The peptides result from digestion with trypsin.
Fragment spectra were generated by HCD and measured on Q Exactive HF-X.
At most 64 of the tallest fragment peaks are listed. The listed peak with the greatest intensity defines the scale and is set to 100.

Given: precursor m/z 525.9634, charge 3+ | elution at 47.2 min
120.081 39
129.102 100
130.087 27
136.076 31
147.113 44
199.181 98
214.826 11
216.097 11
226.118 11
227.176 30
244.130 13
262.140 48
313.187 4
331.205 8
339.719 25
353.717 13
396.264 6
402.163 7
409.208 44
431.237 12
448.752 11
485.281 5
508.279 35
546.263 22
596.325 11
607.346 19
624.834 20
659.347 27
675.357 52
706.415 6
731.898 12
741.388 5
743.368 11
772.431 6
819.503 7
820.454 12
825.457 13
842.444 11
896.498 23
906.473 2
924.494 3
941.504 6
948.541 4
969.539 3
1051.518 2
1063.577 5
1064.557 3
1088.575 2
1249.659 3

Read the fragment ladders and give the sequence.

The precursor m/z of 525.9634 at charge 3+ translates to a neutral mass of 1574.868 Da.

y ladder, starting at 19.018 for water plus a proton, read from the C-terminus:
y1 147.113: +128.095 = K
y2 262.140: +115.027 = D
y3 409.208: +147.068 = F
y4 508.279: +99.071 = V
y5 607.346: +99.067 = V
y6 706.415: +99.069 = V
y7 820.454: +114.039 = N
y8 948.541: +128.087 = K
y9 1063.577: +115.036 = D
From the final y ion to the full peptide (MH+): 512.30 = a gap of unknown composition

For the b series, read from the N-terminus and start from a proton (1.007):
b2 227.176: +226.169 = maybe L/I + L/I
b(n) 969.539: +742.363 = a gap of unknown composition

From b 227.176, y 1063.577 and the neutral mass: 286.13 = a gap of unknown composition

These steps get as far as <226.169><286.13>DKNVVVFDK, leaving the gaps open.

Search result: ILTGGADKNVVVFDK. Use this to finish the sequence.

IL weighs 226.168, for the gap of 226.169.
TGGA weighs 286.128, for the gap of 286.13.
Total: 1574.867 Da calculated, 1574.868 Da from the precursor.

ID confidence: 0.99
Labelled peaks: 147.113 = y1+, 262.140 = y2+, 409.208 = y3+, 508.279 = y4+, 607.346 = y5+, 706.415 = y6+, 820.454 = y7+, 948.541 = y8+, 1063.577 = y9+, 596.325 = y11++, 624.834 = y12++, 675.357 = y13++, 731.898 = y14++, 227.176 = b2+, 969.539 = b10+, 129.102 = y1-H2O+, 130.087 = y1-NH3+, 244.130 = y2-H2O+, 199.181 = a2+, 216.097 = int TGG, 313.187 = int NVV, 120.081 = immonium F